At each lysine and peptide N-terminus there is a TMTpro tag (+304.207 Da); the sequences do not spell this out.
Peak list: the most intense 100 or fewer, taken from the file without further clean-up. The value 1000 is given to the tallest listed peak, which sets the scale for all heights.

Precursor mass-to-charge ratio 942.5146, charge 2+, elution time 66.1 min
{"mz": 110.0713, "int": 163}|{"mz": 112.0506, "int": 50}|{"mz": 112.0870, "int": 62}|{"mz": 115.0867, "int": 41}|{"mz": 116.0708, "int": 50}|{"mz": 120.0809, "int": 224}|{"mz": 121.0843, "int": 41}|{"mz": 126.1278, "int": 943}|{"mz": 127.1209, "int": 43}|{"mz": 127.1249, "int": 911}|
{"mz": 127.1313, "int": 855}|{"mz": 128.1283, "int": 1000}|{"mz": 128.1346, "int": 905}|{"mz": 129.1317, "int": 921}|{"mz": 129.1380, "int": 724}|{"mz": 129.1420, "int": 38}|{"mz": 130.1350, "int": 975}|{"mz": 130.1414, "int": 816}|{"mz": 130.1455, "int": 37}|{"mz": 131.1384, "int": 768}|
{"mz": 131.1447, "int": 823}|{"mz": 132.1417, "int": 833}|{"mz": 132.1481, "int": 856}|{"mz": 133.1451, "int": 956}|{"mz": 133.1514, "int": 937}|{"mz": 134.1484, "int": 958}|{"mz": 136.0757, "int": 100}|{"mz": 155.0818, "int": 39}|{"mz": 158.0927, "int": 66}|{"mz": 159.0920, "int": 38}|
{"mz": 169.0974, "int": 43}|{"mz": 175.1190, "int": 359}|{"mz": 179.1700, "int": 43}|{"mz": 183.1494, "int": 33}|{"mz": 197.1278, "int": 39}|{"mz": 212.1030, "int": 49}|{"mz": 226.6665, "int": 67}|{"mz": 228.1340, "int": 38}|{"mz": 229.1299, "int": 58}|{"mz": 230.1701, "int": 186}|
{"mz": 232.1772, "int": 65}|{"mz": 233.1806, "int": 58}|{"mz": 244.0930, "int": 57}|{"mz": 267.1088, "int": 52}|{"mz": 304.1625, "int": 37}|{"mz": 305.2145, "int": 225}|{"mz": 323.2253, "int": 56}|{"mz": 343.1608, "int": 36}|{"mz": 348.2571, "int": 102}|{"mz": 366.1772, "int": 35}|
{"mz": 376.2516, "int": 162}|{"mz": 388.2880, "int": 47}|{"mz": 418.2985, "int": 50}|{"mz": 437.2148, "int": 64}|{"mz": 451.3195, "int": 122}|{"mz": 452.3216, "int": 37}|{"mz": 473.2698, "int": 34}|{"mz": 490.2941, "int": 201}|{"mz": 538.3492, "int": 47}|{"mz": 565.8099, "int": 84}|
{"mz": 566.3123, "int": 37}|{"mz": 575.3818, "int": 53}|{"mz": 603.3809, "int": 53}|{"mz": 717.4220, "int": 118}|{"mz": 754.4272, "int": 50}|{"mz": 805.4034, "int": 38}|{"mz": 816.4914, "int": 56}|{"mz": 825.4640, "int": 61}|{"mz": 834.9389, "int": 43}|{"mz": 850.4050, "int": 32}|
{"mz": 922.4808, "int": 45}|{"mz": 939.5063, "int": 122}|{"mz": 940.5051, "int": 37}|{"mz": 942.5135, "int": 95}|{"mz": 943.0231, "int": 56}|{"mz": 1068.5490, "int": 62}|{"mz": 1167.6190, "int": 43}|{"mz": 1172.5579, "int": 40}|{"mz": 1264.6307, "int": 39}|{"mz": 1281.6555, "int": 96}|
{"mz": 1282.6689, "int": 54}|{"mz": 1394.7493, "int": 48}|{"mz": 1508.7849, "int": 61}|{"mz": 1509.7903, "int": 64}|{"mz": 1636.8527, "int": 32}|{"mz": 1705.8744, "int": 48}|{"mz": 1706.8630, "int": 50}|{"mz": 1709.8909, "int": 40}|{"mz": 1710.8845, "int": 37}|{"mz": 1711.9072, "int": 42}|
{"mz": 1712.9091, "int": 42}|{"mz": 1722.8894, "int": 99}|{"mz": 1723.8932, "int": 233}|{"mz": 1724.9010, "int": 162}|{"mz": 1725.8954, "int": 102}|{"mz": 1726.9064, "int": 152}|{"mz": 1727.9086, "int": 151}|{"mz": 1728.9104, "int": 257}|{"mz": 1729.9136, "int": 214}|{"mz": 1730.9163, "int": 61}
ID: ANINVENAFFTLAR
Probability: 99%
Calculated monoisotopic mass: 1883.0226 Da | Share of listed intensity explained: 82% | Bonds covered: 9 of 13 | Protein: Ras-related protein Rab-8A (RAB8A, P61006) | Position in protein: 154-167 | Taxon: Homo sapiens | Measured neutral mass: 1883.015 Da
Fragment ions: {"112.0870": "R-NH3 immonium", "120.0809": "F immonium", "121.0843": "F immonium isotope", "126.1278": "reporter ion", "127.1209": "reporter ion", "127.1249": "reporter ion", "127.1313": "reporter ion", "128.1283": "reporter ion", "128.1346": "reporter ion", "129.1317": "reporter ion", "129.1380": "reporter ion", "129.1420": "reporter ion", "130.1350": "reporter ion", "130.1414": "reporter ion", "130.1455": "reporter ion", "131.1384": "reporter ion", "131.1447": "reporter ion", "132.1417": "reporter ion", "132.1481": "reporter ion", "133.1451": "reporter ion", "133.1514": "reporter ion", "134.1484": "reporter ion", "158.0927": "y1-NH3", "175.1190": "y1", "229.1299": "y2-NH3", "305.2145": "intact tag", "343.1608": "internal NVE", "348.2571": "a1", "376.2516": "b1", "473.2698": "b2-NH3", "490.2941": "b2", "575.3818": "a3", "603.3809": "b3", "717.4220": "b4", "754.4272": "y6", "816.4914": "b5", "825.4640": "y7", "922.4808": "y8-NH3", "939.5063": "y8", "940.5051": "y8 isotope", "942.5135": "parent++", "943.0231": "parent++ isotope", "1068.5490": "y9", "1167.6190": "y10", "1264.6307": "y11-NH3", "1281.6555": "y11", "1282.6689": "y11 isotope", "1394.7493": "y12", "1508.7849": "y13", "1509.7903": "y13 isotope"}

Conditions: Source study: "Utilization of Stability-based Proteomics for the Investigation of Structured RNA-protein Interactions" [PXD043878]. Sample source (organism): Homo sapiens. Conditions of this sample: strain: LNCaP; material: nuclear lysate. Cleavage enzyme: trypsin. Instrument: Orbitrap Exploris 480; fragmentation: HCD.